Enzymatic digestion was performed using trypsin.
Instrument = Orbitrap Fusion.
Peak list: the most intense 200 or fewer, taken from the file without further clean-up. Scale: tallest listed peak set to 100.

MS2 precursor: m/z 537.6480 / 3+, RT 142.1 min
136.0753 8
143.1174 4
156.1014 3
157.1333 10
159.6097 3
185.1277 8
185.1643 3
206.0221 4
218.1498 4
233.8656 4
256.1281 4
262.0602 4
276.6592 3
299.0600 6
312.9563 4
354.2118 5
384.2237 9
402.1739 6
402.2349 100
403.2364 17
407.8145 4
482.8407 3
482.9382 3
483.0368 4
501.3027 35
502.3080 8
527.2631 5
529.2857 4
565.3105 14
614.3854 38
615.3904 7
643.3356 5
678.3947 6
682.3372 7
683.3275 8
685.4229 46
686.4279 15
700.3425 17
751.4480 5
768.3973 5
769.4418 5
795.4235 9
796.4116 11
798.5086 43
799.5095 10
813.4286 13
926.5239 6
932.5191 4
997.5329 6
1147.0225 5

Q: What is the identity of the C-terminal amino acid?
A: Lysine, K.

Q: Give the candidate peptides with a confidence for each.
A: AGLGMVNGILALVPSAK 0.99

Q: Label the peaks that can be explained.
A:
ion	m/z
internal-LA-CO	157.1333
internal-LA	185.1277
y2	218.1498
internal-PSA	256.1281
y4-H2O	384.2237
y4	402.2349
y4 iso1	403.2364
y5	501.3027
y5 iso1	502.3080
b6	529.2857
y6	614.3854
y6 iso1	615.3904
b8-H2O	682.3372
b8-NH3	683.3275
y7	685.4229
y7 iso1	686.4279
b8	700.3425
b9-H2O	795.4235
b9-NH3	796.4116
y8	798.5086
y8 iso1	799.5095
b9	813.4286
b10	926.5239

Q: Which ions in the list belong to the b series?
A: b6, b8, b9 and b10.